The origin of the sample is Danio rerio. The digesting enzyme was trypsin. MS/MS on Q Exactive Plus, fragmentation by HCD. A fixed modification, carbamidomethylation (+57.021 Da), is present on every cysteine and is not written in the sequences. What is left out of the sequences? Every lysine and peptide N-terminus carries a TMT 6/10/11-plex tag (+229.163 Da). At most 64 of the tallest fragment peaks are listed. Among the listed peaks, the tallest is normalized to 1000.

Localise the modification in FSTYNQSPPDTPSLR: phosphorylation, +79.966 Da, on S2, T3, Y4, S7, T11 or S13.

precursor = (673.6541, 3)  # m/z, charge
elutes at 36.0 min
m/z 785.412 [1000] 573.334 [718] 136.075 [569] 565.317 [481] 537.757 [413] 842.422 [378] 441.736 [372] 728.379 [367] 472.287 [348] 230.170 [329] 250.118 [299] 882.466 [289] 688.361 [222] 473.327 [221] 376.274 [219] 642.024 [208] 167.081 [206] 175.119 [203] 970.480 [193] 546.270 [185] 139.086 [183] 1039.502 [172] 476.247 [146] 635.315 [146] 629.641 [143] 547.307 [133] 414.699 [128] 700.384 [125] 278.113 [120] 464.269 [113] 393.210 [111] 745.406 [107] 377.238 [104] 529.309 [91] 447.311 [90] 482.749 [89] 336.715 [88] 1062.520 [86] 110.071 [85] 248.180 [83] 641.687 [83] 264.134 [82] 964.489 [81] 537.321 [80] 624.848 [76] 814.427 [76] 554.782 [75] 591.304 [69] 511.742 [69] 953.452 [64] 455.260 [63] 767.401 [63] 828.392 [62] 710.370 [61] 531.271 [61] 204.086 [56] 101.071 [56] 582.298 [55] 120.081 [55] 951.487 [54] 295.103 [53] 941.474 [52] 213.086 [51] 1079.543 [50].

S7 is the modified position, so the peptide reads FSTYNQS(+79.97)PPDTPSLR. The ion evidence from b4 at 728.379, b5 at 842.422 and b6 at 970.480 matches a modified S7 and not a modification on Y4. It is S7, and not T3, that fits b3 at 565.317, b4 at 728.379 and b5 at 842.422. Judged by y8²⁺ at 441.736, y5 at 573.334 and y7 at 785.412, the fit is to S7 and not to T11.

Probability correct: 0.99
Peaks accounted for: y7 at 785.412, y5 at 573.334, immonium Y at 136.075, b3 at 565.317, b5 at 842.422, y8²⁺ at 441.736, b4 at 728.379, y4 at 472.287, tag ion at 230.170, int YN-CO at 250.118, y8 at 882.466, y6 at 688.361, y1 at 175.119, b6 at 970.480, b7-H3PO4 at 1039.502, y9-H3PO4²⁺ at 476.247, b3-H2O at 547.307, a4 at 700.384, int YN at 278.113, b2 at 464.269, y7²⁺ at 393.210, b1 at 377.238, a3 at 537.321, a5 at 814.427, b6-NH3 at 953.452, y4-NH3 at 455.260, y7-H2O at 767.401, b4-H2O at 710.370, immonium Q at 101.071, immonium F at 120.081, y9-H3PO4 at 951.487, int PD at 213.086, y10-H3PO4 at 1079.543